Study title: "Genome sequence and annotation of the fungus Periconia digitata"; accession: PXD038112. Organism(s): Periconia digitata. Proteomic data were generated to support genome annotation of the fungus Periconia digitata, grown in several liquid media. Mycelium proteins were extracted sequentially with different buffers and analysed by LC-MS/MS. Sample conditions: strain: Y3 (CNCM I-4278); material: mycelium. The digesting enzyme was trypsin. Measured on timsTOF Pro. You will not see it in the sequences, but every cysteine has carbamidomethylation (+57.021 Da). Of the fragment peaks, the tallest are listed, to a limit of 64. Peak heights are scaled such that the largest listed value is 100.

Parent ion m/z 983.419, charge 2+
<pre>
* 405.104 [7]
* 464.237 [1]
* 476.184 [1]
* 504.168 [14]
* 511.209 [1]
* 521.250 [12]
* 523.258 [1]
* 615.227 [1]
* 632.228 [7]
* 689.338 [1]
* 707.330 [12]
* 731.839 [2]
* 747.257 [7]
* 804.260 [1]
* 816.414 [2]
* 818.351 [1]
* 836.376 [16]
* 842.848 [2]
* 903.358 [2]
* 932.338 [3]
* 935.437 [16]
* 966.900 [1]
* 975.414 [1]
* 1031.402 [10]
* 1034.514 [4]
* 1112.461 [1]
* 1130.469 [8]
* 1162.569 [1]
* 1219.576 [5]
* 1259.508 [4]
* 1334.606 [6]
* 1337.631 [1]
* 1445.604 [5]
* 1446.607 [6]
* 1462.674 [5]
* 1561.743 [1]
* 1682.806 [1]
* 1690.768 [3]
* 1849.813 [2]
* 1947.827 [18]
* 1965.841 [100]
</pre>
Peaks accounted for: b(3) (405.104) | y(4) (464.237) | b(4) (504.168) | y(5) (521.250) | b(5) (632.228) | y(6) (707.330) | y(13)^2 (731.839) | b(6) (747.257) | y(7)-18 (818.351) | y(7) (836.376) | b(8) (932.338) | y(8) (935.437) | b(9) (1031.402) | y(9) (1034.514) | b(10)-18 (1112.461) | b(10) (1130.469) | y(10) (1162.569) | y(11) (1219.576) | b(11) (1259.508) | y(12) (1334.606) | b(12) (1445.604) | b(12) iso1 (1446.607) | y(13) (1462.674) | y(14) (1561.743) | y(15) (1690.768) | prec (1965.841)
Top candidate: DCEVQDGQVVEWGTESK
Confidence: 99%
Molecular formula: C81H124N22O33S
Theoretical neutral mass: 1964.8422 Da
Intensity explained: 87%
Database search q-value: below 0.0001
From protein: Translation initiation factor eIF2B subunit gamma (PDIGIT_LOCUS9487, A0A9W4UJC5)
Organism: Periconia digitata
Neutral mass: 1964.823 Da
Order taken from the database: D1-C2, T14-K17